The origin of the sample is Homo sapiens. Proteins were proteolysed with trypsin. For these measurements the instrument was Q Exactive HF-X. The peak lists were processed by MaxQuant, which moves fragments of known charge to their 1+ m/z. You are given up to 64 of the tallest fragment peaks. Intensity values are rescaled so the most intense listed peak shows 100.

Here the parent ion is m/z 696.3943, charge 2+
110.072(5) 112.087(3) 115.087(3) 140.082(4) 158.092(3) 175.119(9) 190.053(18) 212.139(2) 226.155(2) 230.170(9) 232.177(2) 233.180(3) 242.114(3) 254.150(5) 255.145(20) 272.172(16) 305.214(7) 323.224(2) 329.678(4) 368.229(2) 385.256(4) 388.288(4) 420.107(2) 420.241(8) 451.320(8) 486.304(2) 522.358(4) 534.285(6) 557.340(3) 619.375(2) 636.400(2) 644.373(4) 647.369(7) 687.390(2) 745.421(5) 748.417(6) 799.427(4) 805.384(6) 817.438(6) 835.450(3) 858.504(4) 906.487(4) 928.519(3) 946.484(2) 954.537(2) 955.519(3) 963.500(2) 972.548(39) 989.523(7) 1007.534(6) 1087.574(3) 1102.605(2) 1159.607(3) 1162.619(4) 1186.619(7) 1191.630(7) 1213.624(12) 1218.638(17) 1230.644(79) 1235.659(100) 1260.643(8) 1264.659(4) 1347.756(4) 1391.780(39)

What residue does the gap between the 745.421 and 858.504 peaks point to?
With a residue mass of 113.084, leucine or isoleucine (L/I) matches the gap of 113.083.

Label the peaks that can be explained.
112.087 = R-NH3 immonium | 158.092 = y_1-NH3 | 175.119 = y_1 | 255.145 = y_2-NH3 | 272.172 = y_2 | 305.214 = whole tag | 368.229 = y_3-NH3 | 385.256 = y_3 | 420.241 = b_1 | 486.304 = y_4 | 534.285 = b_2 | 557.340 = y_5 | 619.375 = a_3 | 644.373 = y_6 | 647.369 = b_3 | 687.390 = precursor-H2O++ | 745.421 = y_7 | 748.417 = b_4 | 817.438 = b_5-H2O | 835.450 = b_5 | 858.504 = y_8 | 906.487 = b_6 | 954.537 = y_9-H2O | 955.519 = y_9-NH3 | 972.548 = y_9 | 989.523 = b_7-H2O | 1007.534 = b_7 | 1102.605 = b_8-H2O | 1391.780 = precursor

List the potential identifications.
  (+304.21)-DNLTSATLPR (0.99)

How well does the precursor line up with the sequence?
From the calculated m/z, 696.3943, an error of 0.0 ppm follows.

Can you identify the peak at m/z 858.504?
Ion y_8 is the peak at m/z 858.504: the last 8 residues (LTSATLPR), charge 1+.

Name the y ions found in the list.
y1, y2, y3, y4, y5, y6, y7, y8 and y9.